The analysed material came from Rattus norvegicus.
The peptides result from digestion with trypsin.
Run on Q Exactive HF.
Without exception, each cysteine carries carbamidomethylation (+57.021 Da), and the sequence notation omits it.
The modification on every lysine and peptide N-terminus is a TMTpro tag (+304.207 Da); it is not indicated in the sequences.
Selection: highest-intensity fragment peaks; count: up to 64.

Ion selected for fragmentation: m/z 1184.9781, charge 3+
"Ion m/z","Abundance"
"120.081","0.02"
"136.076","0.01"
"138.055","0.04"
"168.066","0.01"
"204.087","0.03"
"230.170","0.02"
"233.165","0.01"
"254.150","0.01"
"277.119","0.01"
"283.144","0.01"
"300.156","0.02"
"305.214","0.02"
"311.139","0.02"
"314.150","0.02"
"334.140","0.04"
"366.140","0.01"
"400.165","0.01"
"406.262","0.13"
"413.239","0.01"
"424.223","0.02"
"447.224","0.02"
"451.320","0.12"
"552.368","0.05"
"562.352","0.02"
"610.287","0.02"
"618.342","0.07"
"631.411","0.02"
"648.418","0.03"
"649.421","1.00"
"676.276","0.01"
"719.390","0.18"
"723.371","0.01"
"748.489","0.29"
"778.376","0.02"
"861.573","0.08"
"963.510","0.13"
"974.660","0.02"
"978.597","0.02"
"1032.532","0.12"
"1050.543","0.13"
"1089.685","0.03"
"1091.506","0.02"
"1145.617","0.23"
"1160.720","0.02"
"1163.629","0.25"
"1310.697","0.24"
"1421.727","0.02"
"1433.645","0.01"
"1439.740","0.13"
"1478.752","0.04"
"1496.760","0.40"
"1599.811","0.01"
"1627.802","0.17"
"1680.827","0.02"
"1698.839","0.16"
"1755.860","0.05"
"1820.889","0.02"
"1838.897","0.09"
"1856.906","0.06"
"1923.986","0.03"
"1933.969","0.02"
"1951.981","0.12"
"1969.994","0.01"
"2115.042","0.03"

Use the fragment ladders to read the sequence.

The neutral mass of the precursor (m/z 1184.9781, 3+) is 3551.912 Da.

The y ladder begins at 19.018 (water plus a proton) and is read from the C-terminus:
y1 451.320: +432.302 = K(+304.21)
y2 552.368: +101.048 = T
y3 649.421: +97.053 = P
y4 748.489: +99.068 = V
y5 861.573: +113.084 = L/I
y6 974.660: +113.087 = L/I
y7 1089.685: +115.025 = D
y8 1160.720: +71.035 = A
Subtracting the last y ion from MH+: 2392.20 = residues not identified by this step

b ions read from the N-terminal end; the starting point is a proton (1.007):
b1 406.262: +405.255 = T with the terminal +304.21
b3 618.342: +212.080 = a gap that may be D + P (this step gives no order)
b4 719.390: +101.048 = T
b6 963.510: +244.120 = a gap that may be F + P, or L/I + M (this step gives no order)
b7 1050.543: +87.033 = S
b8 1163.629: +113.086 = L/I
b9 1310.697: +147.068 = F
b10 1439.740: +129.043 = E
b11 1496.760: +57.020 = G
b12 1627.802: +131.042 = M
b13 1698.839: +71.037 = A
b14 1755.860: +57.021 = G
b15 1856.906: +101.046 = T
b16 1969.994: +113.088 = L/I

Given the precursor mass, the b ion at 1969.994 and the y ion at 1160.720 break bonds that are 423.21 apart: residues not identified by this step

So far the sequence reads T(212.080 Da)T(244.120 Da)SLFEGMAGTL(423.21 Da)ADLLVPTK, with masses in place of the unread parts. Any L could be I.

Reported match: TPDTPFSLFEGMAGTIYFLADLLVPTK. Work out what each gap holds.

Gap 212.080 -> PD (212.080)
Gap 244.120 -> PF (244.121)
Gap 423.21 -> YFL (423.216)
The peptide's calculated mass is 3551.912 Da.

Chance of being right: 0.99
Explained peaks: 120.08 F immonium, 136.08 Y immonium, 277.12 internal-FE, 283.14 internal-YF-CO, 300.16 internal-LAD, 305.21 whole tag, 311.14 internal-YF, 334.14 internal-FEG, 406.26 b1, 413.24 internal-LADL, 424.22 internal-IYF, 447.22 internal-LFEG, 451.32 y1, 552.37 y2, 618.34 b3, 631.41 y3-H2O, 649.42 y3, 719.39 b4, 748.49 y4, 861.57 y5, 963.51 b6, 974.66 y6, 1032.53 b7-H2O, 1050.54 b7, 1089.69 y7, 1145.62 b8-H2O, 1160.72 y8, 1163.63 b8, 1310.70 b9, 1421.73 b10-H2O, 1439.74 b10, 1478.75 b11-H2O, 1496.76 b11, 1599.81 a12, 1627.80 b12, 1680.83 b13-H2O, 1698.84 b13, 1755.86 b14, 1838.90 b15-H2O, 1856.91 b15, 1951.98 b16-H2O, 1969.99 b16, 2115.04 b17-H2O